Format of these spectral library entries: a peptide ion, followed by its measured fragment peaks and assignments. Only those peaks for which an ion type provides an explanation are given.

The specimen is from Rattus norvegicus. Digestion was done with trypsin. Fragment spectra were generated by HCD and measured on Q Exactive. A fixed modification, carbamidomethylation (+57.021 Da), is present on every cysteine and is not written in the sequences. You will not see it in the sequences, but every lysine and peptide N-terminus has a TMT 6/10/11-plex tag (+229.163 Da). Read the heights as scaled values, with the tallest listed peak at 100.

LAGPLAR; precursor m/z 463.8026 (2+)
112.087 : 8 "immonium R-NH3"
157.108 : 3 "y1-H2O"
158.092 : 19 "y1-NH3"
175.119 : 73 "y1"
183.149 : 11 "int PL-CO"
211.144 : 7 "int PL"
229.129 : 13 "y2-NH3"
230.170 : 40 "whole tag"
246.156 : 6 "y2"
282.181 : 6 "int PLA"
315.259 : 17 "a1"
339.202 : 2 "int AGPL"
342.213 : 2 "y3-NH3"
343.254 : 31 "b1"
439.266 : 19 "y4-NH3"
443.317 : 7 "a3"
454.798 : 3 "parent-H2O(2+)"
455.290 : 2 "parent-NH3(2+)"
456.292 : 20 "y4"
471.312 : 100 "b3"
567.323 : 7 "y6-NH3"
568.366 : 8 "b4"
584.351 : 12 "y6"
653.454 : 13 "a5"
681.449 : 25 "b5"
ID confidence: 0.90

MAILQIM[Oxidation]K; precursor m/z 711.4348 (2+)
230.170 : 33 "whole tag"
333.215 : 9 "a1"
361.210 : 17 "b1"
376.275 : 12 "y1"
404.252 : 2 "a2"
432.247 : 26 "b2"
459.312 : 17 "y2-CH4SO"
517.335 : 7 "a3"
523.310 : 2 "y2"
545.331 : 30 "b3"
572.395 : 13 "y3-CH4SO"
636.396 : 1 "y3"
658.415 : 27 "b4"
679.434 : 100 "parent-CH4SO(2+)"
700.455 : 11 "y4-CH4SO"
758.477 : 6 "a5"
786.472 : 22 "b5"
813.538 : 19 "y5-CH4SO"
871.561 : 13 "a6"
899.558 : 11 "b6"
926.625 : 9 "y6-CH4SO"
982.592 : 2 "b7-CH4SO"
997.659 : 8 "y7-CH4SO"
ID confidence: 0.99

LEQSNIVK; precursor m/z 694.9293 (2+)
202.082 : 2 "int SN"
230.170 : 100 "whole tag"
315.259 : 24 "a1"
330.140 : 1 "int QSN"
343.254 : 30 "b1"
376.275 : 54 "y1"
444.302 : 11 "a2"
459.182 : 2 "int EQSN"
472.296 : 36 "b2"
475.344 : 36 "y2"
572.358 : 8 "a3"
588.426 : 13 "y3"
600.354 : 19 "b3"
659.392 : 6 "a4"
685.445 : 2 "y4-NH3"
685.922 : 11 "parent-H2O(2+)"
686.415 : 19 "parent-NH3(2+)"
687.386 : 16 "b4"
702.470 : 11 "y4"
771.494 : 2 "y5-H2O"
773.433 : 12 "a5"
783.420 : 5 "b5-H2O"
784.407 : 1 "b5-NH3"
789.501 : 20 "y5"
801.429 : 55 "b5"
886.518 : 17 "a6"
897.489 : 1 "b6-NH3"
899.547 : 4 "y6-H2O"
900.540 : 6 "y6-NH3"
914.512 : 38 "b6"
917.559 : 17 "y6"
985.589 : 2 "a7"
996.557 : 1 "b7-NH3"
1013.580 : 28 "b7"
1028.592 : 5 "y7-H2O"
1029.575 : 4 "y7-NH3"
1046.603 : 30 "y7"
ID confidence: 0.99

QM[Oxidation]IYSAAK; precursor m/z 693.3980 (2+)
230.170 : 30 "whole tag"
330.234 : 8 "a1"
358.228 : 13 "b1"
376.274 : 14 "y1"
441.266 : 10 "y6(2+)"
447.313 : 4 "y2"
500.339 : 3 "y3-H2O"
518.351 : 8 "y3"
554.350 : 8 "b3-CH4SO"
605.381 : 12 "y4"
661.397 : 100 "parent-CH4SO(2+)"
717.410 : 8 "b4-CH4SO"
768.442 : 14 "y5"
804.448 : 4 "b5-CH4SO"
881.528 : 4 "y6"
964.559 : 9 "y7-CH4SO"
ID confidence: 0.99